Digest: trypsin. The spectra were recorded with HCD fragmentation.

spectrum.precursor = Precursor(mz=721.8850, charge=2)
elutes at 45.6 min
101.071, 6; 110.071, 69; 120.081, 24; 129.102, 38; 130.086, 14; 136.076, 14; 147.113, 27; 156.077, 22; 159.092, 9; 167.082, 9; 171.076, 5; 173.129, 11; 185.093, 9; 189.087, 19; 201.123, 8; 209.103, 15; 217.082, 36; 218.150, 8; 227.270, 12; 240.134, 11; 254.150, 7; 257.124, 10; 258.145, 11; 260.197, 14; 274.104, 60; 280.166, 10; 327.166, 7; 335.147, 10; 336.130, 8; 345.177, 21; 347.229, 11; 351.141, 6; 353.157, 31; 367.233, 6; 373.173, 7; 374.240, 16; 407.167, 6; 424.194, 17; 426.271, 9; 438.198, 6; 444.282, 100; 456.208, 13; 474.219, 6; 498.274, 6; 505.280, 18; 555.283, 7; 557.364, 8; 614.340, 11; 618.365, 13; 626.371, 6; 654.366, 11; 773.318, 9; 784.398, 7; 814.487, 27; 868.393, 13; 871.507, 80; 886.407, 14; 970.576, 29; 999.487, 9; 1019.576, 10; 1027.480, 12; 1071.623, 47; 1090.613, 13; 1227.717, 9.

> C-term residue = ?
Lysine, K.

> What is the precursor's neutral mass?
1441.755 Da, the result of (m/z minus 1.00728) times 2.

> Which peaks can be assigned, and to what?
110.071 = H immonium; 120.081 = F immonium; 129.102 = y1-H2O; 130.086 = y1-NH3; 147.113 = y1; 260.197 = y2; 335.147 = b3-H2O; 336.130 = b3-NH3; 347.229 = y3; 353.157 = b3; 407.167 = b4-NH3; 424.194 = b4; 426.271 = y4-H2O; 444.282 = y4; 557.364 = y5; 614.340 = y11^2; 773.318 = b7; 868.393 = b8-H2O; 886.407 = b8; 999.487 = b9; 1019.576 = y9; 1090.613 = y10

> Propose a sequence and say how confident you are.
{"TNHAFDSLIPSLK": 0.99}

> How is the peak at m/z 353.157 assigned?
It is b3 at m/z 353.157: the first 3 residues (TNH), charge 1+.

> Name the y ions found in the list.
y1, y2, y3, y4, y5, y9, y10 and y11.

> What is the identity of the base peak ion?
At m/z 444.282: y4, corresponding to the last 4 residues (PSLK), charge 1+.